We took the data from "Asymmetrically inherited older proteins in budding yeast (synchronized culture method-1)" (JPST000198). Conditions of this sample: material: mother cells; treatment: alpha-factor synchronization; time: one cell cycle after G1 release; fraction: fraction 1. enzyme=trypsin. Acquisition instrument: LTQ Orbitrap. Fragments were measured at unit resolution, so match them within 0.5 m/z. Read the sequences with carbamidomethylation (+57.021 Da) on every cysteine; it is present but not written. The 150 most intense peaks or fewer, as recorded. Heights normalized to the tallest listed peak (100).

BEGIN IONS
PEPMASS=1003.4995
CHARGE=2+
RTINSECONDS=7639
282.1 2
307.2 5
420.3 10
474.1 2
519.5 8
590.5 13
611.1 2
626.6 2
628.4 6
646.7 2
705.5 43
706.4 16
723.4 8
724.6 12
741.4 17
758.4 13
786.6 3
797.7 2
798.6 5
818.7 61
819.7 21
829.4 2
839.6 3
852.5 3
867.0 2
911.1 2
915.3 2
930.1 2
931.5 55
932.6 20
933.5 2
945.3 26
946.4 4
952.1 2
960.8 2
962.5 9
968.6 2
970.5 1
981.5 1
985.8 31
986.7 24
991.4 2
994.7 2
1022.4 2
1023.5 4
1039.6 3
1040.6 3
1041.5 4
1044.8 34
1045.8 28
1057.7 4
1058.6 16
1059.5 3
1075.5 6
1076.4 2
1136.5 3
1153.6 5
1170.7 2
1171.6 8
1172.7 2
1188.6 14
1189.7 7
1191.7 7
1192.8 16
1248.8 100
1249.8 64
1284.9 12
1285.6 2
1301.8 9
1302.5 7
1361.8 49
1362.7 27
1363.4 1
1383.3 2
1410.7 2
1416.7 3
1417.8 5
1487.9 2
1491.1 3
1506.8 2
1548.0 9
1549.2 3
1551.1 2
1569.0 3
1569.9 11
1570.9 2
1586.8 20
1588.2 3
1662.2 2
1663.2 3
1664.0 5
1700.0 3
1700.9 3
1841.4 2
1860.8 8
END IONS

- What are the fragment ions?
  307.2 [y2]; 420.3 [y3]; 519.5 [y4]; 590.5 [y5]; 705.5 [y6]; 818.7 [y7]; 931.5 [y8]; 1044.8 [y9]; 1191.7 [y10]; 1248.8 [y11]; 1361.8 [y12]; 1548.0 [y14]; 758.4 [b7]; 962.5 [b9]; 1075.5 [b10]; 1188.6 [b11]; 1301.8 [b12]; 1416.7 [b13]; 1487.9 [b14]; 1586.8 [b15]; 1700.0 [b16]; 628.4 [b6-NH3]; 741.4 [b7-NH3]; 945.3 [b9-NH3]; 1057.7 [b10-H2O]; 1058.6 [b10-NH3]; 1170.7 [b11-H2O]; 1171.6 [b11-NH3]; 1569.0 [b15-H2O]; 1569.9 [b15-NH3]; 706.4 [y6 isotope]; 819.7 [y7 isotope]; 932.6 [y8 isotope]; 946.4 [b9-NH3 isotope]; 1045.8 [y9 isotope]; 1059.5 [b10-NH3 isotope]; 1076.4 [b10 isotope]; 1172.7 [b11-NH3 isotope]; 1189.7 [b11 isotope]; 1249.8 [y11 isotope]; 1362.7 [y12 isotope]; 1549.2 [y14 isotope]; 1570.9 [b15-NH3 isotope]; 1700.9 [b16 isotope]

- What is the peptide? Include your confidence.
    NNDDGELGFLILDAVLCK | confident, 99%

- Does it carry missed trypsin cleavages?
  There are none.

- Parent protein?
  Replication factor A protein 3 (RFA3, P26755), residues 79 to 96.